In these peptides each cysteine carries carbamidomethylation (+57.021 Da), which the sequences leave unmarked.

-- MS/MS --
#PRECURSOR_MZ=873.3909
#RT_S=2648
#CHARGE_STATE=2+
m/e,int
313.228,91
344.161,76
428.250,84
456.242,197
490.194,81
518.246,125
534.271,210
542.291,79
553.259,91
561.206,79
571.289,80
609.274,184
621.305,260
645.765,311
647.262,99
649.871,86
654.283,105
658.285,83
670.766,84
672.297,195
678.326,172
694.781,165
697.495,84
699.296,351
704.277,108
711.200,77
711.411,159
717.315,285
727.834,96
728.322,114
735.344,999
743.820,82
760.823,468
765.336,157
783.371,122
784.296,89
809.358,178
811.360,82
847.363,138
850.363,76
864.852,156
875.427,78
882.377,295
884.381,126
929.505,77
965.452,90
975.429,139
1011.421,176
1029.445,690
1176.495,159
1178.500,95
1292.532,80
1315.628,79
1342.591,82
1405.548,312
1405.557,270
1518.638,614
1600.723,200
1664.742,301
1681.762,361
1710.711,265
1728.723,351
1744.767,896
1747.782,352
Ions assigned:
* 534.271 = y4
* 621.305 = y5
* 678.326 = y6
* 735.344 = y7
* 882.377 = y8
* 1029.445 = y9
* 1176.495 = y10
* 645.765 = y11++
* 1405.557 = y12
* 1518.638 = y13
* 809.358 = y14++
* 456.242 = b5
* 717.315 = b7
* 1011.421 = b9
* 965.452 = y9-CH4SO
* 694.781 = y12-NH3++
* 553.259 = b6-NH3
* 847.363 = b8-NH3
* 428.250 = a5
* 490.194 = int LDNM[Oxidation]
Matches:
  GAVLDNM[Oxidation]FM[Oxidation]GGSCNIK (0.99)
Formula: C71H116N20O25S3
Bonds covered: 11 of 15
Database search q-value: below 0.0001
Protein match: Complement component 6, duplicate 2 (LOC116034818, A0A8D0DE00)
Position in protein: 293-308

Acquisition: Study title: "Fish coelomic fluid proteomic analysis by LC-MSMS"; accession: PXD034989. The sample was digested using trypsin. What were the spectra measured on? timsTOF Pro.